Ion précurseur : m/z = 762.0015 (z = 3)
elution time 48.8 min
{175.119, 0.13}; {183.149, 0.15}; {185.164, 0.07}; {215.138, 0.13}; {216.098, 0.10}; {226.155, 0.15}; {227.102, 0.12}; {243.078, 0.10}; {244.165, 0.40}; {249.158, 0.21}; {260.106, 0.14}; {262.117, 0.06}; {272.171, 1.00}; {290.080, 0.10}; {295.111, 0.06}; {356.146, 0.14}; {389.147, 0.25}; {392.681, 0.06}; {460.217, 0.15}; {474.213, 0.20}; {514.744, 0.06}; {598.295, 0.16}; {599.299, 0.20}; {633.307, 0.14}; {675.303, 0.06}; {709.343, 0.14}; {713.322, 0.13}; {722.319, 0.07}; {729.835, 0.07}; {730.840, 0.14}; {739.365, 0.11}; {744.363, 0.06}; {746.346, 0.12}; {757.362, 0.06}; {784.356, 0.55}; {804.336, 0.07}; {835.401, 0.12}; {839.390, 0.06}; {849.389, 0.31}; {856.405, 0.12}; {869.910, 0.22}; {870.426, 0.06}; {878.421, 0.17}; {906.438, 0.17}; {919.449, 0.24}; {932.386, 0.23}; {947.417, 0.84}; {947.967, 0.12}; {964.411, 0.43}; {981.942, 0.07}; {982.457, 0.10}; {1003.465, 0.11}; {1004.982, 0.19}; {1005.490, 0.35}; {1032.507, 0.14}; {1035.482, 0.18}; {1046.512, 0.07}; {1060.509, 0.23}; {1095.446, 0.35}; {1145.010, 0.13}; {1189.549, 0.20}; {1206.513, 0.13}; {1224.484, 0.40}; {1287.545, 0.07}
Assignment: EGRPSGEAYIEMDSEEDIEK [0.90]
Formula: C94H146N24O40S; Precursor mass error: -1.0 ppm; Intensity explained: 34%; Bond coverage: 8 of 19; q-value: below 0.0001; Source protein: RRM domain-containing protein (100115988, A0A7M7H952); Order not fixed by the main ion series: E1-E7, S14-E15, E16-K20
Identified fragments: {"947.417": "b(9)", "784.356": "b(8)", "964.411": "y(8)", "1224.484": "y(10)", "1095.446": "y(9)", "849.389": "y(7)", "1060.509": "b(10)", "1189.549": "b(11)", "474.213": "b(9)(2+)", "1032.507": "a(10)", "633.307": "y(5)", "713.322": "b(7)", "392.681": "b(8)(2+)"}

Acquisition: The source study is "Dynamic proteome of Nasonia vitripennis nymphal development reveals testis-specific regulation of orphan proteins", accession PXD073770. The sample is from Nasonia vitripennis. Cleavage enzyme: trypsin. MS instrument: Q Exactive HF.